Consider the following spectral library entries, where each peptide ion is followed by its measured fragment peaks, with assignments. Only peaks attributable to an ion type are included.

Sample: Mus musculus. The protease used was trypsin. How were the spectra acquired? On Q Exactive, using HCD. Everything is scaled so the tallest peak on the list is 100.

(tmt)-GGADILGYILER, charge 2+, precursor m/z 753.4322
mz=112.088 int=7 <immonium R-17>
mz=136.076 int=54 <immonium Y>
mz=157.109 int=5 <y1-18>
mz=158.093 int=15 <y1-17>
mz=175.119 int=86 <y1>
mz=199.181 int=7 <int. IL-28>
mz=215.139 int=6 <int. LE-28>
mz=227.176 int=5 <int. IL>
mz=230.170 int=69 <tag ion>
mz=243.134 int=13 <int. LE>
mz=259.197 int=6 <a1>
mz=287.135 int=7 <y2-17>
mz=287.192 int=12 <b1>
mz=304.162 int=5 <y2>
mz=316.219 int=7 <a2>
mz=334.176 int=7 <int. LGY>
mz=344.213 int=9 <b2>
mz=387.256 int=10 <a3>
mz=400.220 int=10 <y3-17>
mz=415.251 int=11 <b3>
mz=417.247 int=5 <y3>
mz=447.261 int=4 <int. ILGY>
mz=530.278 int=100 <b4>
mz=643.362 int=41 <b5>
mz=750.416 int=10 <y6>
mz=756.446 int=16 <b6>
mz=813.467 int=52 <b7>
mz=863.499 int=8 <y7>
mz=948.535 int=12 <a8>
mz=976.526 int=17 <b8>
mz=976.585 int=22 <y8>
mz=1089.617 int=7 <b9>
mz=1219.676 int=3 <y11>
Assignment confidence: 99%

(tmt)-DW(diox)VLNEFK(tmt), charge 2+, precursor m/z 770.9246
mz=120.081 int=6 <immonium F>
mz=230.170 int=100 <tag ion>
mz=345.197 int=28 <b1>
mz=359.248 int=2 <y1-17>
mz=376.276 int=49 <y1>
mz=523.345 int=35 <y2>
mz=535.272 int=25 <a2>
mz=563.267 int=50 <b2>
mz=634.339 int=35 <a3>
mz=652.388 int=13 <y3>
mz=662.335 int=31 <b3>
mz=747.426 int=5 <a4>
mz=749.404 int=4 <y4-17>
mz=762.415 int=4 <precursor-17^2>
mz=762.912 int=5 <precursor-17^2 isotope>
mz=766.430 int=18 <y4>
mz=775.419 int=19 <b4>
mz=861.468 int=3 <a5>
mz=862.480 int=3 <y5-17>
mz=879.515 int=20 <y5>
mz=889.462 int=17 <b5>
mz=978.585 int=4 <y6>
mz=990.511 int=6 <a6>
mz=1018.506 int=16 <b6>
mz=1137.579 int=3 <a7>
mz=1165.574 int=3 <b7>
mz=1166.572 int=3 <b7 isotope>
mz=1179.626 int=8 <y7-17>
mz=1196.650 int=2 <y7>
Assignment confidence: 90%

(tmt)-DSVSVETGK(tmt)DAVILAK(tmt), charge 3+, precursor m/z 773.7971
mz=230.170 int=100 <tag ion>
mz=345.197 int=29 <b1>
mz=376.276 int=45 <y1>
mz=404.235 int=9 <a2>
mz=432.230 int=20 <b2>
mz=447.313 int=34 <y2>
mz=503.303 int=12 <a3>
mz=531.298 int=15 <b3>
mz=560.397 int=29 <y3>
mz=590.336 int=3 <a4>
mz=600.319 int=6 <b4-18>
mz=618.330 int=18 <b4>
mz=631.360 int=3 <int. TGK(tmt)D>
mz=673.481 int=21 <y4>
mz=681.390 int=5 <b9^2>
mz=686.951 int=4 <y9^2>
mz=689.405 int=3 <a5>
mz=699.388 int=5 <b5-18>
mz=717.397 int=9 <b5>
mz=737.474 int=10 <y10^2>
mz=738.901 int=38 <b10^2>
mz=767.798 int=4 <precursor-18^3>
mz=802.001 int=3 <y11^2>
mz=802.500 int=4 <y11^2 isotope>
mz=823.954 int=22 <b12^2>
mz=843.588 int=19 <y6>
mz=846.441 int=12 <b6>
mz=880.496 int=14 <b13^2>
mz=895.044 int=5 <y13^2>
mz=895.548 int=7 <y13^2 isotope>
mz=937.039 int=7 <b14^2>
mz=947.495 int=5 <b7>
mz=958.620 int=5 <y7>
mz=972.557 int=3 <b15^2>
mz=988.096 int=6 <y15^2>
Assignment confidence: 99%